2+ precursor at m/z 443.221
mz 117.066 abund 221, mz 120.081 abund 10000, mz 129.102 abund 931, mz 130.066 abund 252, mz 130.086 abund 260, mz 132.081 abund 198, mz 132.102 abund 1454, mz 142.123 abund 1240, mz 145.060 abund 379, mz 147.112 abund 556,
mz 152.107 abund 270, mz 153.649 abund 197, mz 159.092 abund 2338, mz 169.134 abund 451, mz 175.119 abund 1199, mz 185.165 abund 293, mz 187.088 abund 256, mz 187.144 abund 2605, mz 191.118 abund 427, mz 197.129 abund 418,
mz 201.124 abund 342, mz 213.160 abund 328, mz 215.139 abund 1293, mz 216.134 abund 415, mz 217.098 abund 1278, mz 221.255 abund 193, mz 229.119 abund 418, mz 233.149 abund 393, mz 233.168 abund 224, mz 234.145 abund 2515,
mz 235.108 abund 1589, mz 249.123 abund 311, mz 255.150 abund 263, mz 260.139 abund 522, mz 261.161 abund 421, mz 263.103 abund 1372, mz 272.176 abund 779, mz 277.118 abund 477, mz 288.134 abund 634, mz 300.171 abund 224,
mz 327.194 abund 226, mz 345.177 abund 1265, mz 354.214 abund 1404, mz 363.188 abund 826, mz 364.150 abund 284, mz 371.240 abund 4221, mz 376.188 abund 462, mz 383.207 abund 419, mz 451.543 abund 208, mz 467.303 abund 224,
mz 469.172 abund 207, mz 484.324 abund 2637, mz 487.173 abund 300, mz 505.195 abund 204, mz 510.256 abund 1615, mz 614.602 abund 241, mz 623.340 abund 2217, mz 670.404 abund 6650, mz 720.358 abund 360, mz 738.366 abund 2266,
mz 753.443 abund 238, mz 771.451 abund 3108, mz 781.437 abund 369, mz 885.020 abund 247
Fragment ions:
- imm. F, 120.081
- y(2)+, 234.145
- y(6)+, 738.366
- y(5)+, 623.340
- y(4)+, 510.256
- a(2)+, 235.108
- b(2)+, 263.103
- y(3)-H2O+, 345.177
- y(1)-H2O+, 129.102
- y(3)+, 363.188
- y(1)+, 147.112
- b(3)+, 376.188
- y(2)-H2O+, 216.134
- y(6)-H2O+, 720.358
- FES internal, 364.150
- y(1)-NH3+, 130.086
Candidate: FDLFESK - near certain
Share of listed intensity explained: 40%
Backbone bonds with an ion: 6 of 6
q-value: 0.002
Precursor neutral mass: 884.427 Da
Cleavage: one end was not made by the enzyme

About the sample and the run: The sample derives from Saccharomyces cerevisiae. Yeast grown in YPD to OD600 1.0; bead-beater lysis; anti-FLAG or IgG bead pull-down of tagged bait; on-bead reduction, alkylation, trypsin digestion; C18 desalting; nanoLC (PepMap C18, 70 min gradient) on Q Exactive HF, DDA; Proteome Discoverer search with phosphosites. Sample details: material: affinity-purified protein complexes from cell lysate; medium: YPD rich medium; time: grown to OD600 1.0; extract: anti-FLAG or IgG bead affinity purification, on-bead trypsin digest. The protein sample was treated with trypsin for digestion. Measured on Q Exactive HF (HCD).